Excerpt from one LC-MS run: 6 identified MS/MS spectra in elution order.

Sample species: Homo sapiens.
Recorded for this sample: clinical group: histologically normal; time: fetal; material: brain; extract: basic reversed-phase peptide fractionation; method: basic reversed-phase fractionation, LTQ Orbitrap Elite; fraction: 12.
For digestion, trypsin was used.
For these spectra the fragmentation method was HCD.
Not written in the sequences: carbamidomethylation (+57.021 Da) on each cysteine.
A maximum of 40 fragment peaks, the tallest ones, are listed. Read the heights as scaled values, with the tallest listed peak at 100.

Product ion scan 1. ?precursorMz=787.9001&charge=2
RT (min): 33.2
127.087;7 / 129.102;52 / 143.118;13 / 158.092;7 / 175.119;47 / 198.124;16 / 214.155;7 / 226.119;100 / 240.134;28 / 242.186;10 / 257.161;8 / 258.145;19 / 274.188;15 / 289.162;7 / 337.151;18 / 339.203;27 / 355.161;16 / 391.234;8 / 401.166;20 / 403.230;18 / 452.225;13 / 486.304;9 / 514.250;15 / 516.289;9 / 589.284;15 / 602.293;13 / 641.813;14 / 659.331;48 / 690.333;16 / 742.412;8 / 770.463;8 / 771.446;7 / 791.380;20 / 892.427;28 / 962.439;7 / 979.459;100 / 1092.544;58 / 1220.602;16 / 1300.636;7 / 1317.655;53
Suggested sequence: KEPQISTTTHYNR [very high]
Precursor mass error: +0.5 ppm; Backbone bonds with an ion: 11 of 12; Protein match: Receptor-type tyrosine-protein phosphatase zeta (PTPRZ1, P23471); Species: Homo sapiens; Observed mass: 1573.786 Da
Assigned peaks:
ion	m/z
y8	979.459
int PQ	226.119
y9	1092.544
y11	1317.655
y11++	659.331
y1	175.119
y7	892.427
b2-H2O	240.134
int PQI	339.203
y6	791.380
b2	258.145
int EPQ-H2O	337.151
y5	690.333
int EPQ	355.161
int PQ-CO	198.124
y10	1220.602
y4	589.284
y3	452.225
y10-NH3++	602.293
y8-NH3	962.439
y11-NH3	1300.636
y2	289.162
y1-NH3	158.092

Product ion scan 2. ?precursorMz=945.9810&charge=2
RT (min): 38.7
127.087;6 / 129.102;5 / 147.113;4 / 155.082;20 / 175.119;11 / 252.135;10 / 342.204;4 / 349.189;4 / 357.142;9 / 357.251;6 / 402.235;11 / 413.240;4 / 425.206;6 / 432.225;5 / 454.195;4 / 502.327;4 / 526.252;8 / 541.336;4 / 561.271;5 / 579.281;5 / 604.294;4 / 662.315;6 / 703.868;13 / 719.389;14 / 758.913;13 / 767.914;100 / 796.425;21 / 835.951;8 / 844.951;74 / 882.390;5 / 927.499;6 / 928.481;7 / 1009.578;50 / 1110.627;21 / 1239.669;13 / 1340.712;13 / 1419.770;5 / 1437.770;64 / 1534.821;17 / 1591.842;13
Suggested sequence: SDPGPPTETPSQRPSPLK [very high]
Precursor mass error: -0.5 ppm; Backbone bonds with an ion: 11 of 17; Protein match: FYVE, RhoGEF and PH domain-containing protein 1 (FGD1, P98174); Species: Homo sapiens; Observed mass: 1889.947 Da
Assigned peaks:
ion	m/z
y14++	767.914
y16++	844.951
y13	1437.770
y9	1009.578
y10	1110.627
y15++	796.425
int PG	155.082
y14	1534.821
y13++	719.389
y15	1591.842
y11	1239.669
y14-H2O++	758.913
y12	1340.712
int PGP	252.135
b4	357.142
y16-H2O++	835.951
int PPTET	526.252
y3	357.251
int PPTE	425.206
int PG-CO	127.087
y13-H2O	1419.770
y1-H2O	129.102
b9	882.390
int PGPPTE	579.281
y5	541.336
int PGPP	349.189
y1	147.113
b5	454.195

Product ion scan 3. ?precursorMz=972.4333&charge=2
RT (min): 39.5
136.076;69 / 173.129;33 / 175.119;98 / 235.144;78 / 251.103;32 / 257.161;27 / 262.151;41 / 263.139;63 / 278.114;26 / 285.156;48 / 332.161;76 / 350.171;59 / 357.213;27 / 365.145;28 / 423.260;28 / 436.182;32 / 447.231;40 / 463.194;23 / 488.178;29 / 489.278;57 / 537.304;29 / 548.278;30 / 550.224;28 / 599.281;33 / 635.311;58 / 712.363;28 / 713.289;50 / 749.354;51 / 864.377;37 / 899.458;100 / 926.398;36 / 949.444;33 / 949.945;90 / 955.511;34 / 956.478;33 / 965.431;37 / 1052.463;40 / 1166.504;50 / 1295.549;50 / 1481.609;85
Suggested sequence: VYSLGEENSTN(deam)NSTGQSR [high]; or VYSLGEENSTNN(deam)STGQSR [very low]
Precursor mass error: +0.8 ppm; Backbone bonds with an ion: 14 of 17; Protein match: Vang-like protein 2 (VANGL2, Q9ULK5); Species: Homo sapiens; Observed mass: 1942.852 Da
Assigned peaks (first sequence):
ion	m/z
y1	175.119
y14	1481.609
a2	235.144
b3-H2O	332.161
imm. Y	136.076
b2	263.139
b3	350.171
y6	635.311
y7	749.354
y11	1166.504
y12	1295.549
y2	262.151
y4	447.231
y10	1052.463
y8	864.377
y9	965.431
int YS	251.103
y5	548.278

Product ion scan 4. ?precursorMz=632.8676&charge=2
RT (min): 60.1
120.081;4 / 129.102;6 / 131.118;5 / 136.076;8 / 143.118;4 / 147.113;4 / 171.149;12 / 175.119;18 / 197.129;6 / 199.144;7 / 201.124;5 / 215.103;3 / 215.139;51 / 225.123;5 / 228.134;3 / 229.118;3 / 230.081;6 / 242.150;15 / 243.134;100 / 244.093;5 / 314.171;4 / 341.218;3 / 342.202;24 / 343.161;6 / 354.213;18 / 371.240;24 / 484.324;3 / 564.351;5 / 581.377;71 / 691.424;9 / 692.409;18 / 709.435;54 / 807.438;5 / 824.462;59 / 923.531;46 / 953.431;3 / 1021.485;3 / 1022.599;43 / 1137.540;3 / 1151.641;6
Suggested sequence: LQ(deam)VVDQPLPVR [very high]
Precursor mass error: +1.5 ppm; Backbone bonds with an ion: 9 of 10; Protein match: Fatty acid synthase (FASN, P49327); Species: Homo sapiens; Observed mass: 1263.721 Da
Assigned peaks:
ion	m/z
b2	243.134
y5	581.377
y7	824.462
y6	709.435
a2	215.139
y8	923.531
y9	1022.599
y3	371.240
b3	342.202
y6-NH3	692.409
y1	175.119
y3-NH3	354.213
int VV-CO	171.149
int VV	199.144
y10	1151.641
int VDQ	343.161
int PV	197.129
int Q(deam)V-CO	201.124
int DQ	244.093
y5-NH3	564.351
y7-NH3	807.438
b2-H2O	225.123
int VVD	314.171
int Q(deam)V	229.118
y4	484.324
int VD	215.103

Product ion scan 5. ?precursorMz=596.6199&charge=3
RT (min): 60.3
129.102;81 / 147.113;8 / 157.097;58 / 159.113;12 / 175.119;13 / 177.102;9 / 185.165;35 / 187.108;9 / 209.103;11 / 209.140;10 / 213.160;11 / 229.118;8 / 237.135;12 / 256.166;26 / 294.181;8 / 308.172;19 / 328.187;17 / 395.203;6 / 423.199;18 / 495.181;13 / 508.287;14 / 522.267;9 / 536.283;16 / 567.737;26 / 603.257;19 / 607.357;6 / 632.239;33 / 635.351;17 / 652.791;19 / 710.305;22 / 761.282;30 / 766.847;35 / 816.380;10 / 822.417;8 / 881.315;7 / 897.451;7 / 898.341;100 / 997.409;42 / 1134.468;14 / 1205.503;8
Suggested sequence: (carb)-LVLDVAHVHEHCCR [very high]
Precursor mass error: +1.3 ppm; Backbone bonds with an ion: 12 of 13; Protein match: Alpha-fetoprotein (AFP, P02771); Species: Homo sapiens; Observed mass: 1786.838 Da
Assigned peaks:
ion	m/z
y6	898.341
a1	129.102
b1	157.097
y7	997.409
y12++	766.847
int VL-CO	185.165
y4	632.239
y5	761.282
b2	256.166
y8++	567.737
y11++	710.305
y9++	603.257
y10++	652.791
int VAH	308.172
int DVAH	423.199
int VLD	328.187
y8	1134.468
y3	495.181
y1	175.119
int HV	237.135
int AH	209.103
int VL	213.160
y13++	816.380
int HV-CO	209.140
int LD	229.118
y9	1205.503
y6-NH3	881.315

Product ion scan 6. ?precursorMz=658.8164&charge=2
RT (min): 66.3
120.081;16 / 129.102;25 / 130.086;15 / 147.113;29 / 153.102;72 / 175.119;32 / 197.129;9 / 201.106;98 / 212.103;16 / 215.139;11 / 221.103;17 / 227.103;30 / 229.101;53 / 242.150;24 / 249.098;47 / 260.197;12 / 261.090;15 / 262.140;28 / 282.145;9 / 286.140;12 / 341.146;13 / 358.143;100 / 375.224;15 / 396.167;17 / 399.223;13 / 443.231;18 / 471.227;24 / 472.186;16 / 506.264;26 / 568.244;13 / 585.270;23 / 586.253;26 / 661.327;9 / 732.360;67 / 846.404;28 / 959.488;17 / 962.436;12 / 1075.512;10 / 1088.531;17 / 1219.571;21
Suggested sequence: PMEINPEMLN(deam)K [very high]
Precursor mass error: +2.3 ppm; Backbone bonds with an ion: 9 of 10; Protein match: Ubiquitin carboxyl-terminal hydrolase isozyme L1 (UCHL1, P09936); Species: Homo sapiens; Observed mass: 1315.618 Da
Assigned peaks:
ion	m/z
b3	358.143
a2	201.106
y6	732.360
b2	229.101
int PE	227.103
y1	147.113
y7	846.404
y2	262.140
int PEMLN(deam)	586.253
y4	506.264
y1-H2O	129.102
b4	471.227
b5	585.270
y10	1219.571
a4	443.231
y9	1088.531
y8	959.488
int NPEM	472.186
int NP	212.103
y3	375.224
int ME	261.090
y1-NH3	130.086
b5-NH3	568.244
int NPE	341.146